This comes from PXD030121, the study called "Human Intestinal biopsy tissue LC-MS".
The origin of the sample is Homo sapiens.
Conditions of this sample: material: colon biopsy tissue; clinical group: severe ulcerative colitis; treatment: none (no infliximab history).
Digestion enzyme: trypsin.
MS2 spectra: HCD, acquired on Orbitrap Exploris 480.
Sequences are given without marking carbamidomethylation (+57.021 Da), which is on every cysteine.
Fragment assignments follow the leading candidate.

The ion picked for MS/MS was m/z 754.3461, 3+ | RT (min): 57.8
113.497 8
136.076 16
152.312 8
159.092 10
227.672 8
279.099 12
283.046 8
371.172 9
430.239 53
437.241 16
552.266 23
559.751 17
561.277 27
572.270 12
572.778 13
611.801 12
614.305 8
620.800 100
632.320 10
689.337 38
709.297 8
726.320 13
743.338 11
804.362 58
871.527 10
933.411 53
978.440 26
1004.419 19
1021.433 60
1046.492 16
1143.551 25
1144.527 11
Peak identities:
* 136.08 = Y immonium
* 159.09 = W immonium
* 371.17 = b3
* 430.24 = y4
* 552.27 = PPLED internal
* 559.75 = b9++
* 561.28 = y5
* 572.27 = y11++
* 611.80 = y12-H2O++
* 614.31 = y6-H2O
* 620.80 = y12++
* 632.32 = y6
* 689.34 = y7
* 726.32 = b6-NH3
* 743.34 = b6
* 804.36 = y8
* 933.41 = y9
* 1004.42 = b8-NH3
* 1021.43 = b8
* 1046.49 = y10
* 1143.55 = y11
Suggested sequence: SPWSNK[+43.0058]YDPPLEDGAMPSAR
Conf.: 85%
Could also be: none
Chemical formula: C98H145N27O33S; Calculated monoisotopic mass: 2260.0219 Da; Mass error: -2.4 ppm; Bonds covered: 11 of 19; Measured neutral mass: 2260.016 Da; Stretches of unproven order: S1-W3, S4-K6, Y7-D8, P17-R20